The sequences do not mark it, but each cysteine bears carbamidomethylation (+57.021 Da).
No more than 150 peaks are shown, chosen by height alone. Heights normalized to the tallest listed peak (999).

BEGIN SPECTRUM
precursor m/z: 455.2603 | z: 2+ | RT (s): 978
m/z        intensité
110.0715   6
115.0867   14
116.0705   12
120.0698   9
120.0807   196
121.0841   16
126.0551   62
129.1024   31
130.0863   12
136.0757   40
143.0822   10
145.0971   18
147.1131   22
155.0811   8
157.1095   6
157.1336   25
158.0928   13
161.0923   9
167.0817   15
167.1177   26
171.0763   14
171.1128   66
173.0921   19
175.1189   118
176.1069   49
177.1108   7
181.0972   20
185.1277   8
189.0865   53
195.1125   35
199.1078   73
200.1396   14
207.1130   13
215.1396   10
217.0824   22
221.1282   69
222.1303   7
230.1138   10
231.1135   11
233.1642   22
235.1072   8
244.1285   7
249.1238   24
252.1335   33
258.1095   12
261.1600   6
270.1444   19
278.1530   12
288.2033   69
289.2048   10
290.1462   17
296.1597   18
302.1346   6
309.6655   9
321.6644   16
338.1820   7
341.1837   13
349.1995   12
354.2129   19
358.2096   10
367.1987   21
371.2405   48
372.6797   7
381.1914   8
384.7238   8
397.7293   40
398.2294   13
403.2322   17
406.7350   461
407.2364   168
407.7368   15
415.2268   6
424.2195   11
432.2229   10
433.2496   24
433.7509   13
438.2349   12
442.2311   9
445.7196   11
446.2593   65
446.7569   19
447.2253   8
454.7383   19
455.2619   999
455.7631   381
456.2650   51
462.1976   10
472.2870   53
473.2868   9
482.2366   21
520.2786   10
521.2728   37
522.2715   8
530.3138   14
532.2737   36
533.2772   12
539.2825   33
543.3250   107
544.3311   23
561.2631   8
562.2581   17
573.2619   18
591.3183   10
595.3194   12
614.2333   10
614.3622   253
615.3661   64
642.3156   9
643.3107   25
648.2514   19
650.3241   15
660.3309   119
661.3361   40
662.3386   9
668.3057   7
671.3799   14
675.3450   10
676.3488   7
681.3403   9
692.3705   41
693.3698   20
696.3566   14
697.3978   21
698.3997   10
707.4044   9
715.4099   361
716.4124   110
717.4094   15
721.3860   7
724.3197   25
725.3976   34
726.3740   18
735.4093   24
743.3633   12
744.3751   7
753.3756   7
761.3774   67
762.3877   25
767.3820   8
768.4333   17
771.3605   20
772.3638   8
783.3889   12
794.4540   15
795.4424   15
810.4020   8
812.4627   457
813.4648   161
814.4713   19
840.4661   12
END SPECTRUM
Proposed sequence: PPTAATPVR
Conf.: 99%
Formula: C40H68N12O12; Precursor error: -2.1 ppm; Explained intensity: 71%; Bond coverage: 7 of 8; Precursor neutral mass: 908.506 Da; Cleavage: one end was not made by the enzyme; Order not fixed by the main ion series: P7-V8
What each peak is:
* 175.12 = y1
* 371.24 = y3
* 472.29 = y4
* 543.33 = y5
* 614.36 = y6
* 715.41 = y7
* 358.21 = y7++
* 812.46 = y8
* 406.74 = y8++
* 195.11 = b2
* 296.16 = b3
* 367.20 = b4
* 438.23 = b5
* 539.28 = b6
* 735.41 = b8
* 157.11 = y1-H2O
* 158.09 = y1-NH3
* 354.21 = y3-NH3
* 697.40 = y7-H2O
* 349.20 = y7-H2O++
* 794.45 = y8-H2O
* 795.44 = y8-NH3
* 397.73 = y8-H2O++
* 278.15 = b3-H2O
* 521.27 = b6-H2O
* 167.12 = a2
* 707.40 = a8
* 446.26 = p-H2O++
* 455.26 = p++
* 115.09 = int. AA-CO
* 143.08 = int. AA
* 145.10 = int. TA-CO
* 155.08 = int. TA-H2O
* 171.11 = int. PT-CO
* 173.09 = int. TA
* 181.10 = int. PT-H2O
* 199.11 = int. PT
* 244.13 = int. TAA
* 252.13 = int. PTA-H2O
* 270.14 = int. PTA
* 341.18 = int. PTAA
* 442.23 = int. PTAAT
* 398.23 = y8-H2O++ isotope
* 407.24 = y8++ isotope
* 407.74 = y8++ 2nd isotope
* 446.76 = p-H2O++ isotope
* 455.76 = p++ isotope
* 456.27 = p++ 2nd isotope
* 473.29 = y4 isotope
* 522.27 = b6-H2O isotope
* 544.33 = y5 isotope
* 615.37 = y6 isotope
* 698.40 = y7-H2O isotope
* 716.41 = y7 isotope
* 717.41 = y7 2nd isotope
* 813.46 = y8 isotope
* 814.47 = y8 2nd isotope

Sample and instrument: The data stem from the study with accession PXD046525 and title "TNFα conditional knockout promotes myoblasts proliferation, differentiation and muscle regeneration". Material from Mus musculus was analysed. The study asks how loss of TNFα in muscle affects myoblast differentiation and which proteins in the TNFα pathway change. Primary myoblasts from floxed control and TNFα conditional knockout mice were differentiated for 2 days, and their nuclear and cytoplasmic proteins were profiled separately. The sample: material: primary myoblasts; genotype: floxed control (Tnf flox); time: 2 days differentiation; extract: nuclear protein fraction. Protease for the digest: trypsin. Mass spectrometer Orbitrap Exploris 480, fragmentation HCD.